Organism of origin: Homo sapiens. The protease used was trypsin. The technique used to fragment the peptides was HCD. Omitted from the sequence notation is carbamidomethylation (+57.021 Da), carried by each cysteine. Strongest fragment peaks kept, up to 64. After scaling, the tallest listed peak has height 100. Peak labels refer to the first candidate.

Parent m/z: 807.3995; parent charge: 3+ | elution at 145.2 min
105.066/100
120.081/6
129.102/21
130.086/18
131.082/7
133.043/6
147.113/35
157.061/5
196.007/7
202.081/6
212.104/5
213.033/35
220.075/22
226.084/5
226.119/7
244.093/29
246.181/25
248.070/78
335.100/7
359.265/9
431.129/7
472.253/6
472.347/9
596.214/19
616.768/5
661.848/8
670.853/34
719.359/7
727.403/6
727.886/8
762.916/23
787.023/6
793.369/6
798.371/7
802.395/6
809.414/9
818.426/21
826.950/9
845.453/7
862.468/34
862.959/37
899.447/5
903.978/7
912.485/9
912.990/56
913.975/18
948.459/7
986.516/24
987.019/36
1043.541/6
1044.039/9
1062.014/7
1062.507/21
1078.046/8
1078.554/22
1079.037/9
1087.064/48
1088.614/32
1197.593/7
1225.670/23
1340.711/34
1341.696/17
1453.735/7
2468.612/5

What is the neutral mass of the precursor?
Neutral mass = 3 × (m/z − 1.00728) = 2419.177 Da.

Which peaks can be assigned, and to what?
- y1 +K, 147.113
- y2 +V, 246.181
- y3 +L, 359.265
- y4 +L, 472.347
- y10, 1088.614
- y11 +H, 1225.670
- y12 +N[Deamidated], 1340.711
- y12++, 670.853
- y13++ +L, 727.403
- y14++ +A, 762.916
- y15++ +Q, 826.950
- y16++ +A, 862.468
- y17++ +T, 912.990
- y18++ +F, 986.516
- y19++ +N, 1043.541
- y20++ +S, 1087.064
- b2 +SC, 248.070
- b3 +S, 335.100
- b5 +NF, 596.214
- y1-H2O, 129.102
- y1-NH3, 130.086
- y12-H2O++, 661.848
- y15-NH3++, 818.426
- y17-H2O++, 903.978
- y20-H2O++, 1078.046
- y20-NH3++, 1078.554
- b4-H2O, 431.129
- a2, 220.075
- int SN, 202.081
- immonium F, 120.081
- immonium C(cam), 133.043
- y18++ M+1, 987.019
- y19++ M+1, 1044.039

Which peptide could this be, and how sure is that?
SCSNFTAQALN[Deamidated]HGTETEVLLVK (99%)

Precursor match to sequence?
Expected m/z 807.3969; deviation +3.2 ppm.

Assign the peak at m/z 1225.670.
m/z 1225.670 is identified as y11, representing the last 11 residues (HGTETEVLLVK), charge 1+.

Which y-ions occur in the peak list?
y1, y2, y3, y4, y10, y11, y12, y13, y14, y15, y16, y17, y18, y19 and y20.